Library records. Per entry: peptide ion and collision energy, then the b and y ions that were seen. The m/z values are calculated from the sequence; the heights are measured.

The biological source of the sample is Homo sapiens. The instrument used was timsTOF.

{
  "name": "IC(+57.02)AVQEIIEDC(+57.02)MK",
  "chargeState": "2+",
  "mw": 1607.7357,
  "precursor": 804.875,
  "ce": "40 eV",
  "mass_to_charge": [345.159,438.184,444.228,553.211,572.286,682.253,701.329,795.338,814.413,908.422,927.497,1037.464,1165.523,1171.566,1264.591,1335.628],
  "RelativeIntensity": [0.77,0.58,0.75,0.50,0.78,1.00,0.72,0.81,0.66,0.55,0.41,0.52,0.24,0.09,0.37,0.46],
  "annotation": ["b3","y3","b4","y4","b5","y5","b6","y6","b7","y7","b8","y8","y9","b10","y10","y11"]
}

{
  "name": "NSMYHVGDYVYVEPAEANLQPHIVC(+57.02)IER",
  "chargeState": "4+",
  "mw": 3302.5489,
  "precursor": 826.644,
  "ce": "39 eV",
  "mass_to_charge": [417.246,577.276,583.750,633.245,676.345,689.867,714.816,789.429,825.425,827.864,863.383,873.951,904.362,926.488,927.904,938.473,988.007,1023.540,1067.425,1151.599,1166.494,1200.604,1264.683,1286.629,1329.557,1428.625],
  "RelativeIntensity": [0.55,0.47,1.00,0.45,0.97,0.47,0.78,0.48,0.57,0.97,0.09,0.49,0.57,0.53,0.71,0.35,0.67,0.58,0.37,0.08,0.88,0.28,0.47,0.49,0.49,0.36],
  "annotation": ["y3","y4","b10(2+)","b5","y5","y11(2+)","b12(2+)","y6","y14(2+)","b14(2+)","b15(2+)","y15(2+)","b8","y7","b16(2+)","y16(2+)","y17(2+)","y8","b9","y9","b10","y20(2+)","y10","y22(2+)","b11","b12"]
}

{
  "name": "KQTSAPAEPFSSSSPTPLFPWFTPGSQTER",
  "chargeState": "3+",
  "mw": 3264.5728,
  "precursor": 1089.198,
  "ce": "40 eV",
  "mass_to_charge": [516.278,616.301,653.315,677.321,684.367,726.849,774.374,802.384,813.410,875.422,907.452,930.968,980.986,1022.490,1061.516,1196.086,1227.092,1246.610,1305.622,1603.760],
  "RelativeIntensity": [0.21,0.34,0.26,0.03,0.27,0.35,0.11,1.00,0.32,0.19,0.37,0.13,0.60,0.18,0.25,0.28,0.18,0.40,0.31,0.17],
  "annotation": ["b5","b12(2+)","y11(2+)","y6","b7","y12(2+)","y7","b16(2+)","b8","y8","b18(2+)","y16(2+)","b19(2+)","y9","y19(2+)","b22(2+)","y22(2+)","b23(2+)","y11","b16"]
}

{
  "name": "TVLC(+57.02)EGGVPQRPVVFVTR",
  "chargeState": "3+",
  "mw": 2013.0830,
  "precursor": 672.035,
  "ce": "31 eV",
  "mass_to_charge": [314.207,375.235,474.238,551.330,599.856,603.281,621.372,649.391,677.901,706.412,770.933,817.493,850.949,907.491],
  "RelativeIntensity": [0.33,0.23,0.29,0.42,1.00,0.23,0.11,0.49,0.31,0.56,0.59,0.44,0.67,1.00],
  "annotation": ["b3","y3","b4","y9(2+)","y10(2+)","b5","y5","y11(2+)","y12(2+)","y13(2+)","y14(2+)","y7","y15(2+)","y16(2+)"]
}

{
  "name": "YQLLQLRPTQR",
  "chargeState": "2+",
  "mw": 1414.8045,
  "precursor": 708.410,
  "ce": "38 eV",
  "mass_to_charge": [292.129,405.213,501.278,770.463,898.522,915.541,1011.606,1241.700],
  "RelativeIntensity": [0.81,1.00,0.47,0.56,0.43,0.23,0.20,0.69],
  "annotation": ["b2","b3","y4","y6","y7","b7","y8","b10"]
}

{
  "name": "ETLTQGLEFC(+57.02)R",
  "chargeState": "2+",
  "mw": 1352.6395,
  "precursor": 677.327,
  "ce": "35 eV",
  "mass_to_charge": [231.098,335.150,445.229,482.218,611.261,724.345,781.366,909.425,1010.472,1123.556],
  "RelativeIntensity": [0.33,0.21,0.30,0.47,0.47,0.76,1.00,0.67,0.46,0.16],
  "annotation": ["b2","y2","b4","y3","y4","y5","y6","y7","y8","y9"]
}

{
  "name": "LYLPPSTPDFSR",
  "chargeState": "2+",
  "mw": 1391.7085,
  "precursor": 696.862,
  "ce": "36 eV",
  "mass_to_charge": [277.155,390.239,409.219,487.292,621.299,722.347,809.379,906.432,1003.484,1116.568,1279.632],
  "RelativeIntensity": [0.75,0.57,0.46,0.66,1.00,0.21,0.66,0.30,0.55,0.35,0.45],
  "annotation": ["b2","b3","y3","b4","y5","y6","y7","y8","y9","y10","y11"]
}

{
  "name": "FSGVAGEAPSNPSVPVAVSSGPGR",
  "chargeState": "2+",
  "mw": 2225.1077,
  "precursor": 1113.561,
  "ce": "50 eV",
  "mass_to_charge": [386.215,462.235,473.247,560.279,648.299,659.347,719.336,730.384,903.421,926.505,1017.464,1112.606,1114.516,1201.548,1209.659,1300.617,1323.702,1507.786],
  "RelativeIntensity": [0.79,0.60,0.53,0.68,0.43,0.36,0.68,0.31,0.33,0.55,1.00,0.34,0.53,0.46,0.30,0.32,0.40,0.16],
  "annotation": ["y4","b5","y5","y6","b7","y7","b8","y8","b10","y10","b11","y12","b12","b13","y13","b14","y14","y16"]
}

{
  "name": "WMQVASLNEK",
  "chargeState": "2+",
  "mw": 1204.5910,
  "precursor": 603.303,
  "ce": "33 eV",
  "mass_to_charge": [390.198,446.186,503.282,590.314,661.352,760.420,888.479,1019.519],
  "RelativeIntensity": [0.46,0.65,0.23,1.00,0.65,0.43,0.54,0.42],
  "annotation": ["y3","b3","y4","y5","y6","y7","y8","y9"]
}